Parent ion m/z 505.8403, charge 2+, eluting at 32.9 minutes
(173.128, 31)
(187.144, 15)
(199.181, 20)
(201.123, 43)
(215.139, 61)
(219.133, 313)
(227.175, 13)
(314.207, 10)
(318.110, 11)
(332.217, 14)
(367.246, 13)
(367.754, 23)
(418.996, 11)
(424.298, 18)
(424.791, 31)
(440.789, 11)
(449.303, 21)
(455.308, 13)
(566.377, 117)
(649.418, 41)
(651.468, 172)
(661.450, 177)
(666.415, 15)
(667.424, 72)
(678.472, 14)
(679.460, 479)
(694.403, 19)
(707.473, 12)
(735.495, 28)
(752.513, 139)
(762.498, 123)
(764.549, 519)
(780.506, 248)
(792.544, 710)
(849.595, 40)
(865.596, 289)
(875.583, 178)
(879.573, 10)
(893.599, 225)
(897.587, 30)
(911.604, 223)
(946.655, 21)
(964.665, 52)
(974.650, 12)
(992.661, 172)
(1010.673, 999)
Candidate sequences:
1. LPRAKIITV - 99%
Chemical formula: C47H87N13O11
Bonds covered: 6 of 8
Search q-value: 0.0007
Protein: Bifunctional heparan sulfate N-deacetylase/N-sulfotransferase 2 (NDST2, P52849)
Protein positions: 693-701
Species: Homo sapiens
Measured neutral mass: 1009.666 Da
Stretches of unproven order: P2-R3, A4-K5
Peak assignments: 187.144 is int. IT-CO, 199.181 is int. II-CO, 201.123 is y2-H2O, 215.139 is int. IT, 219.133 is y2, 227.175 is int. II, 314.207 is y3-H2O, 332.217 is y3, 367.246 is b3, 440.789 is y8-NH3²⁺, 566.377 is b5, 651.468 is a6, 661.450 is b6-H2O, 679.460 is b6, 764.549 is a7, 792.544 is b7, 865.596 is a8, 875.583 is b8-H2O, 879.573 is y8-H2O, 893.599 is b8, 897.587 is y8, 1010.673 is p

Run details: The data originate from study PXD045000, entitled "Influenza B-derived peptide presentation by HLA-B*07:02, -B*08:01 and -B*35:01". Organism(s): Homo sapiens. Experimental condition: strain: C1R.B*07:02; material: B-lymphoblastoid cells; genotype: transfected with HLA-B*07:02; treatment: uninfected; extract: HLA class I peptides immunopurified with W6/32 antibody; fraction: pool 7. Was there a digestion step? No, the peptides were measured without protease treatment. The peptides were measured on Q Exactive.